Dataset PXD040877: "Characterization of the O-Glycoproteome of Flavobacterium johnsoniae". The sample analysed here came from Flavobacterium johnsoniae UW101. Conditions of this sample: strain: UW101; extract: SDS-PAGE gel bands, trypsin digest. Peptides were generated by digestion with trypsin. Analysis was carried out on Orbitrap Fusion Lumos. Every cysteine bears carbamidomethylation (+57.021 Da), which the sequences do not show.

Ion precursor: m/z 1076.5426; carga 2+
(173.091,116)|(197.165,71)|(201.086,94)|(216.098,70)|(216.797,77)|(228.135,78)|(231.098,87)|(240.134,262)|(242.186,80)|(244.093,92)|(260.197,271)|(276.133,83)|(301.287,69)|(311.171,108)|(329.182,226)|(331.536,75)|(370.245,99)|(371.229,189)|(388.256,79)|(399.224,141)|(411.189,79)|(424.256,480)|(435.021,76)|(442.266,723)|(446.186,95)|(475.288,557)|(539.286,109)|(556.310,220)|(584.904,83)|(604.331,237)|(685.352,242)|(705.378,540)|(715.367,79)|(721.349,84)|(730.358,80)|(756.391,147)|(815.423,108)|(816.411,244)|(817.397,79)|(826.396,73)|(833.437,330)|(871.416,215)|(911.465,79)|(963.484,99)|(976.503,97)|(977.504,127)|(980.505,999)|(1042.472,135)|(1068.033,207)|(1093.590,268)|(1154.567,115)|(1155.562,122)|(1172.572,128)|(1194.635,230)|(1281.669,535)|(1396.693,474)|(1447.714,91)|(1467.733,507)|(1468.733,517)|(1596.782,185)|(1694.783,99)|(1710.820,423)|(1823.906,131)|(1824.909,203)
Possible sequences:
- AEKLNEADSTIFQTESQLK | 99%
PTMs: none
Chemical formula: C92H150N24O35
Error: +0.5 ppm
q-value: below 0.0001
Residues whose order the peaks leave open: A1-E2, L18-K19
Peak annotations:
mz,ion
980.51,y8
442.27,b4
475.29,y4
705.38,y6
1281.67,y11
1468.73,y13 M+1
1467.73,y13
424.26,b4-18
1396.69,y12
1710.82,y15
833.44,y7
260.20,y2
1093.59,y9
816.41,y7-17
685.35,b6
604.33,y5
1194.64,y10
329.18,b3
556.31,b5
871.42,b8
1068.03,precursor-17^2+
1824.91,y16 M+1
371.23,y3-17
1596.78,y14
756.39,b7
1042.47,b10-17
1823.91,y16
1172.57,b11
1155.56,b11-17
173.09,a2
1154.57,b11-18
539.29,b5-17
311.17,b3-18
815.42,y7-18
370.25,y3-18
963.48,y8-17
976.50,y17^2+
446.19,int. QTES
201.09,b2
244.09,int. NE
1447.71,b13
231.10,int. TE
276.13,int. FQ
242.19,y2-18
388.26,y3
228.14,int. LN
216.10,int. SQ